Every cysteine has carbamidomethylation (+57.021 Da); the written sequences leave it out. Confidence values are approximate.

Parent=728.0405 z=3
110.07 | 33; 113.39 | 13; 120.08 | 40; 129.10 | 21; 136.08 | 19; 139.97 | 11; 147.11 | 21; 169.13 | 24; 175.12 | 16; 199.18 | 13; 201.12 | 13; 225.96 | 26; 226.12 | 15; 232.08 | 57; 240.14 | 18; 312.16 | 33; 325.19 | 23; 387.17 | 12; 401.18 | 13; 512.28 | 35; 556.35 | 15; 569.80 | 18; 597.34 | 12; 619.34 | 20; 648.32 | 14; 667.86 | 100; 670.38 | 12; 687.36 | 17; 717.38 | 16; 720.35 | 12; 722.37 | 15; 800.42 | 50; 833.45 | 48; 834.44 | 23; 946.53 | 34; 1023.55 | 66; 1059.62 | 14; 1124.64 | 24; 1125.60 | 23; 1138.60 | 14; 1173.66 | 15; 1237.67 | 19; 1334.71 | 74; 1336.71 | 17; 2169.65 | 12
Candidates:
#1 ACVSMISVPVDPDTLHATLR, 90%
Error: +3.4 ppm; Share of listed intensity explained: 47%; Bond coverage: 8 of 19
Matched peaks: 175.12: y1 | 597.34: y5 | 1023.55: y9 | 512.28: y9^2+ | 1138.60: y10 | 569.80: y10^2+ | 1237.67: y11 | 619.34: y11^2+ | 1334.71: y12 | 667.86: y12^2+ | 717.38: y13^2+ | 232.08: b2 | 722.37: precursor-17^3+ | 201.12: internal IS | 312.16: internal PVD | 110.07: imm H

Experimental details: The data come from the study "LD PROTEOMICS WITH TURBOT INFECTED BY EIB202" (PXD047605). The specimen is from Scophthalmus maximus. Recorded for this sample: material: liver lipid droplets; time: 48 hours post-injection; treatment: PBS injection (control). The digest was prepared with trypsin. Tandem mass spectra were obtained on Q Exactive HF by means of HCD fragmentation.